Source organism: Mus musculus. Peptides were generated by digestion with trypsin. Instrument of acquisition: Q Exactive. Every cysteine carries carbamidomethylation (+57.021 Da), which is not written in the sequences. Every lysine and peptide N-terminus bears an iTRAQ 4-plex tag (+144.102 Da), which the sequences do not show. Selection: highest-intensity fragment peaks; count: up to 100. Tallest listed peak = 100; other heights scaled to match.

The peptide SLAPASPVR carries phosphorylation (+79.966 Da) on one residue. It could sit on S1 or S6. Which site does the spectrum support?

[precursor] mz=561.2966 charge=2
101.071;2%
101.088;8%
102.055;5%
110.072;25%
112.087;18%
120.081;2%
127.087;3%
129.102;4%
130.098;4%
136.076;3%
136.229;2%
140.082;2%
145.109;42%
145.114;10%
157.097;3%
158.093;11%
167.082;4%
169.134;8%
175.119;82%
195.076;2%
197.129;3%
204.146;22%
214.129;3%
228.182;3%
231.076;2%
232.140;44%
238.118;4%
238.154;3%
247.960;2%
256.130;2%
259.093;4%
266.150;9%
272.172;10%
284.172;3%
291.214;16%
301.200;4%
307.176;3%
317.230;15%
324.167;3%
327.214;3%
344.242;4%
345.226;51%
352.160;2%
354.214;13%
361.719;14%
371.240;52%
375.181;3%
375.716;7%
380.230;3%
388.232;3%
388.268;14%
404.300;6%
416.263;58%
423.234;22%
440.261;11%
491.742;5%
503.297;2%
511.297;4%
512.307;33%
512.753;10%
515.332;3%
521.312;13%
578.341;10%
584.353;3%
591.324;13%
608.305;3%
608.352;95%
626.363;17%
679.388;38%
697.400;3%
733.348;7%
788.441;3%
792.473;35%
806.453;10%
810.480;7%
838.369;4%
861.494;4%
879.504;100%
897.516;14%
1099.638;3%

The modification is placed on S6, which gives SLAPAS(+79.97)PVR. Localization to S6 is in line with b(1) at 232.140, b(2) at 345.226 and b(3) at 416.263; localization to S1 is not.

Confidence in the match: 99%
Peaks accounted for: {"112.087": "Imm-R-NH3", "145.109": "cleaved tag", "158.093": "y(1)-NH3", "169.134": "internal PV-CO", "175.119": "y(1)", "197.129": "internal PV", "204.146": "a(1)", "232.140": "b(1)", "317.230": "a(2)", "327.214": "b(2)-H2O", "345.226": "b(2)", "354.214": "y(3)-NH3", "371.240": "y(3)", "388.268": "a(3)", "416.263": "b(3)", "440.261": "y(4)-H3PO4", "511.297": "y(5)-H3PO4", "512.307": "p-H3PO4 2+", "584.353": "b(5)", "608.352": "y(6)-H3PO4", "679.388": "y(7)-H3PO4", "733.348": "b(6)-H2O", "792.473": "y(8)-H3PO4"}